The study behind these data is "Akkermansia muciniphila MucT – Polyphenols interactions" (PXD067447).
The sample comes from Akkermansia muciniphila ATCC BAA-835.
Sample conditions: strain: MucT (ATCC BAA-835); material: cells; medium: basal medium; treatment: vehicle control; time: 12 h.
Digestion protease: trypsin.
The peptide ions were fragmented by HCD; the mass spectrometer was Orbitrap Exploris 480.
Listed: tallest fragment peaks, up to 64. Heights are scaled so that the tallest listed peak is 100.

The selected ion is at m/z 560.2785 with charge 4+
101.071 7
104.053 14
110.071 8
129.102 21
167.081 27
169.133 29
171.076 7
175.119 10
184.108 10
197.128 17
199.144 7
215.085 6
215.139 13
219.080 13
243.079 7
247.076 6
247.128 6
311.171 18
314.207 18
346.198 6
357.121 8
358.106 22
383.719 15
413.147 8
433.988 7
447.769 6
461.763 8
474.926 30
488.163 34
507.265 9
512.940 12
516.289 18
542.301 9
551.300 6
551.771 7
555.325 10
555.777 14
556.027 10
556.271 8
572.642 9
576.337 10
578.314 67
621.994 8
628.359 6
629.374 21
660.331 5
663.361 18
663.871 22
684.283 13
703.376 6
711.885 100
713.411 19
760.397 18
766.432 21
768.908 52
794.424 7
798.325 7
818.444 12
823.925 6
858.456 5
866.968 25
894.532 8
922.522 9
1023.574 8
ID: QMDMPVNPC[Propionamide]KEKHLNNIR
Conf.: fairly confident, 90%
Molecular formula: C93H156N30O28S3 | Precursor error: -0.8 ppm | Share of listed intensity explained: 72% | Bond coverage: 14 of 17 | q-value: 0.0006 | Protein's organism: Akkermansia muciniphila | Precursor neutral mass: 2237.085 Da | Order taken from the database: Q1-M2, N15-I17
Fragment matches: 175.119 [y1 +R], 516.289 [y4 +NNI], 629.374 [y5 +L], 766.432 [y6 +H], 383.719 [y6 2+], 894.532 [y7 +K], 447.769 [y7 2+], 1023.574 [y8 +E], 576.337 [y9 2+ +K], 663.361 [y10 2+ +C[Propionamide]], 711.885 [y11 2+ +P], 474.926 [y11 3+], 768.908 [y12 2+ +N], 512.940 [y12 3+], 818.444 [y13 2+ +V], 866.968 [y14 2+ +P], 578.314 [y14 3+], 621.994 [y15 3+ +M], 660.331 [y16 3+ +D], 703.376 [y11-NH3 2+], 760.397 [y12-NH3 2+], 858.456 [y14-NH3 2+], 243.079 [b2-NH3], 357.121 [b3-H2O], 358.106 [b3-NH3], 488.163 [b4-H2O], 684.283 [b6-H2O], 798.325 [b7-H2O], 101.071 [a1], 555.777 [precursor-H2O 4+], 556.027 [precursor-NH3 4+], 169.133 [int PV-CO], 197.128 [int PV], 219.080 [int MD-CO], 247.076 [int MD], 311.171 [int PVN], 104.053 [imm. M], 110.071 [imm. H]